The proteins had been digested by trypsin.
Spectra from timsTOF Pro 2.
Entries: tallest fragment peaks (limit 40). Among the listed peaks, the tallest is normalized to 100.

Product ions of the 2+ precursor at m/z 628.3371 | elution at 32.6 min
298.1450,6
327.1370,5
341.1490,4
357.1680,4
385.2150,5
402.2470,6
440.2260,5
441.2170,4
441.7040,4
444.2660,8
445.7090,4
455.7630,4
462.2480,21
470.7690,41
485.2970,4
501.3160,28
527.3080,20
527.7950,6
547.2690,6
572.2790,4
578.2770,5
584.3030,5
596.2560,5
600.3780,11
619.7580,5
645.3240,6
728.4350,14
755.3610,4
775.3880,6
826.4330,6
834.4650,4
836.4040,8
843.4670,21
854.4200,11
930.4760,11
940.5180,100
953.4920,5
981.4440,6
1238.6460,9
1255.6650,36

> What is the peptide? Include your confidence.
N[+0.9840]SLPDQVVVQR
Match confidence: very high

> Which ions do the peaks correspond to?
| m/z | ion |
|---|---|
| 298.1450 | b3-H2O |
| 385.2150 | y3-NH3 |
| 402.2470 | y3 |
| 462.2480 | y8-NH3++ |
| 470.7690 | y8++ |
| 501.3160 | y4 |
| 527.3080 | y9++ |
| 600.3780 | y5 |
| 728.4350 | y6 |
| 755.3610 | b7 |
| 826.4330 | y7-NH3 |
| 836.4040 | b8-H2O |
| 843.4670 | y7 |
| 854.4200 | b8 |
| 940.5180 | y8 |
| 953.4920 | b9 |
| 1255.6650 | precursor |

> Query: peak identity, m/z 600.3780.
m/z 600.3780 represents y5, namely the last 5 residues (VVVQR), charge 1+.

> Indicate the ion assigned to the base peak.
m/z 940.5180 is identified as y8, representing the last 8 residues (PDQVVVQR), charge 1+.

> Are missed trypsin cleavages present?
None.

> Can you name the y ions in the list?
y3, y4, y5, y6, y7, y8 and y9.